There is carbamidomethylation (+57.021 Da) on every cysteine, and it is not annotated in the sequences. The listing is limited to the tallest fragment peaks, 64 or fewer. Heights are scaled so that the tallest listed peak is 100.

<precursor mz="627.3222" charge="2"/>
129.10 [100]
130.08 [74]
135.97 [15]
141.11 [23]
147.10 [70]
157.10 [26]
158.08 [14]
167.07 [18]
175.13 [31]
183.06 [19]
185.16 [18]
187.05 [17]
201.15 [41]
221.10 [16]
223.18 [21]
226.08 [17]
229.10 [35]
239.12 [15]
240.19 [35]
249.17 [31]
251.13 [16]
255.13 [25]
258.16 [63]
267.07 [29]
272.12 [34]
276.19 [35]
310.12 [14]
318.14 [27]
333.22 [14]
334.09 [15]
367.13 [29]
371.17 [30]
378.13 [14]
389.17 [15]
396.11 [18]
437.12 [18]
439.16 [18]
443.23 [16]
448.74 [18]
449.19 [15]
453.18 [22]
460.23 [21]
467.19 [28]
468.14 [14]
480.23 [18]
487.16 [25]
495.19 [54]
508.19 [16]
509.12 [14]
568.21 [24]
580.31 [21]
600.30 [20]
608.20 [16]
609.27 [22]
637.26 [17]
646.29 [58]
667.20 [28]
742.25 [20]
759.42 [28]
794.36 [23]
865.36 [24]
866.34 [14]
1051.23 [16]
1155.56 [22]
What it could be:
1. VEEHIADALEK, 99%
Mods: none
Theoretical neutral mass: 1252.6299 Da
Error: -0.1 ppm
Intensity explained: 43%
Bonds covered: 8 of 10
Organism: Escherichia coli
Neutral mass: 1252.630 Da
Residues whose order the peaks leave open: V1-E2, A6-D7
Peak labels:
y1 +K 147.10
y2 +E 276.19
y3 +L 389.17
y4 +A 460.23
y6 +AD 646.29
y7 +I 759.42
y8^2 +H 448.74
b2 +VE 229.10
b4 +EH 495.19
b5 +I 608.20
b7 +AD 794.36
b8 +A 865.36
y1-H2O 129.10
y2-H2O 258.16
y4-NH3 443.23
a2 201.15
a4 467.19
a5 580.31
y3-H2O or y7-H2O^2 371.17
b8+i 866.34

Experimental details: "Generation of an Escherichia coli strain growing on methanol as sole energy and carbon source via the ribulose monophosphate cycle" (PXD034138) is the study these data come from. This one is from Escherichia coli. Recorded for this sample: material: cells. Proteins were digested with trypsin. Note that the instrument was Orbitrap Fusion Lumos. Low-resolution MS/MS; allow 0.5 m/z on fragment masses.